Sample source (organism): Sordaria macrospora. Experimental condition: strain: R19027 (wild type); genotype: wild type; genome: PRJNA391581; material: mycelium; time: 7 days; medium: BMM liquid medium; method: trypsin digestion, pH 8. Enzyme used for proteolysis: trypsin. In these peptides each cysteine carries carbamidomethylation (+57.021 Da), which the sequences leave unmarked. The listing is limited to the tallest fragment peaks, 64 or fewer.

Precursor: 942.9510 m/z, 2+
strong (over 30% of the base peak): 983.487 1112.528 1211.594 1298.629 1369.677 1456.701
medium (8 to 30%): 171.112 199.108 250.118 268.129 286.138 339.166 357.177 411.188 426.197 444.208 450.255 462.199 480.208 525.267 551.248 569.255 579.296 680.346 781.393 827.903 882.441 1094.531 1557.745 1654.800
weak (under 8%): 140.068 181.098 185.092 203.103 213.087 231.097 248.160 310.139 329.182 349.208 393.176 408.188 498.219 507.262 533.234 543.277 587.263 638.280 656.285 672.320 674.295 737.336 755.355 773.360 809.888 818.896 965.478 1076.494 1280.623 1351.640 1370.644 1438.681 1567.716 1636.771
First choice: ETPTSASVETTTTETTTK (prob. 99%)
Chemical formula: C76H129N19O36
Calculated mass: 1883.8848 Da
Explained intensity: 82%
Backbone bonds with an ion: 15 of 17
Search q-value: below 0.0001
Protein: RanBD1 domain-containing protein (SMACR_01674, A0A8S9A463)
Protein positions: 145-162
Protein's organism: Sordaria macrospora
Explained peaks:
m/z 171.112: int TP-CO
m/z 181.098: int TP-H2O
m/z 199.108: int TP
m/z 203.103: a2
m/z 213.087: b2-H2O
m/z 231.097: b2
m/z 248.160: y2
m/z 268.129: int PTS-H2O
m/z 286.138: int PTS
m/z 310.139: b3-H2O
m/z 349.208: y3
m/z 357.177: int PTSA
m/z 411.188: b4-H2O
m/z 444.208: int PTSAS
m/z 450.255: y4
m/z 498.219: b5-H2O
m/z 543.277: int PTSASV
m/z 569.255: b6-H2O
m/z 579.296: y5
m/z 587.263: b6
m/z 656.285: b7-H2O
m/z 674.295: b7
m/z 680.346: y6
m/z 755.355: b8-H2O
m/z 773.360: b8
m/z 781.393: y7
m/z 818.896: y16-H2O++
m/z 827.903: y16++
m/z 882.441: y8
m/z 965.478: y9-H2O
m/z 983.487: y9
m/z 1112.528: y10
m/z 1211.594: y11
m/z 1280.623: y12-H2O
m/z 1298.629: y12
m/z 1369.677: y13
m/z 1438.681: y14-H2O
m/z 1456.701: y14
m/z 1557.745: y15
m/z 1636.771: y16-H2O
m/z 1654.800: y16